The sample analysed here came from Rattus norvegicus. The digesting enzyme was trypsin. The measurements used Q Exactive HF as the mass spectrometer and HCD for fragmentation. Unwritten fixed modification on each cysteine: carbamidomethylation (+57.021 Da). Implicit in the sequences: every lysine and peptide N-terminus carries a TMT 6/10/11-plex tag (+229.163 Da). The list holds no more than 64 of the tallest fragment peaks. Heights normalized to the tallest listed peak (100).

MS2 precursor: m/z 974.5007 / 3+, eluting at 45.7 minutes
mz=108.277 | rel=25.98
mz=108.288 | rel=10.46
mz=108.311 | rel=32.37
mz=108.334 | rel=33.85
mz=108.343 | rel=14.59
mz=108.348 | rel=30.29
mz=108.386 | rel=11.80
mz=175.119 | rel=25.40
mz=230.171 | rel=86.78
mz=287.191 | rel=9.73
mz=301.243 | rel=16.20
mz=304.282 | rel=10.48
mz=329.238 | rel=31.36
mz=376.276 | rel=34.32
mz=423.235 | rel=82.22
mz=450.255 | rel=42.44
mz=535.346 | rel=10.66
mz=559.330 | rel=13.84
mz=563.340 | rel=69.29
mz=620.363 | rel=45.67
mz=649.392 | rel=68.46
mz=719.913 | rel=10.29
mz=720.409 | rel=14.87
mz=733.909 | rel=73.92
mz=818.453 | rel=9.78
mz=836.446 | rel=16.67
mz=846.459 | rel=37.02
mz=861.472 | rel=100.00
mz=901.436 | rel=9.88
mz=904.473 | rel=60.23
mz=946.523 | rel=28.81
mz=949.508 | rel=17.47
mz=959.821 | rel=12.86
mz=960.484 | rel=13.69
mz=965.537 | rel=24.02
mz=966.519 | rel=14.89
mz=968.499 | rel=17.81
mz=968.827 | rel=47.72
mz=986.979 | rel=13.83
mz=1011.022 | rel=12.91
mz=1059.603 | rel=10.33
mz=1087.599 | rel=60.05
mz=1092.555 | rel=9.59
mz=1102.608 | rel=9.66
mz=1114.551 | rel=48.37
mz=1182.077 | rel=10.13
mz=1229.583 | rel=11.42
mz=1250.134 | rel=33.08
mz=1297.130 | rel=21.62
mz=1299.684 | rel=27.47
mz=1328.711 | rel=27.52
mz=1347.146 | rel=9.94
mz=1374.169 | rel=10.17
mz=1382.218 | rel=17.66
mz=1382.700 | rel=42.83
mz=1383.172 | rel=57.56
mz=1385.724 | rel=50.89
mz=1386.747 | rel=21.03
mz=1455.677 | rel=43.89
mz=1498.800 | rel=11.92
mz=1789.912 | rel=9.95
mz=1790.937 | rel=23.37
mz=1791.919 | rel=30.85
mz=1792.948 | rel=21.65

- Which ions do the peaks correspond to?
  {"y1": 175.119, "y3": 423.235, "y7": 901.436, "y9": 1114.551, "y10": 1229.583, "y12": 1455.677, "y14++": 986.979, "y17++": 1182.077, "y19++": 1297.130, "b1": 329.238, "b3": 559.330, "b5": 836.446, "b6": 949.508, "b8++": 733.909, "b11++": 904.473, "b13++": 1011.022, "b14++": 1092.555, "b17++": 1250.134, "b19++": 1374.169, "b11-H2O": 1789.912, "b11-NH3": 1790.937, "a1": 301.243, "prec-H2O+++": 968.499, "prec-NH3+++": 968.827, "whole tag": 230.171}

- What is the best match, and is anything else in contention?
  VTENYLCKPEDNVYSIDFTR
Assignment confidence: 0.99
Probable co-eluting peptide: GYLGPEQLPDCLK, charge 2, m/z 974.54; its peaks: y1 376.276, b2 450.255, b3 563.340, b4 620.363, y3 649.392, b6 846.459, y5 861.472, b8 1087.599, y7 1102.608, b10 1299.684, y9 1328.711, y10 1385.724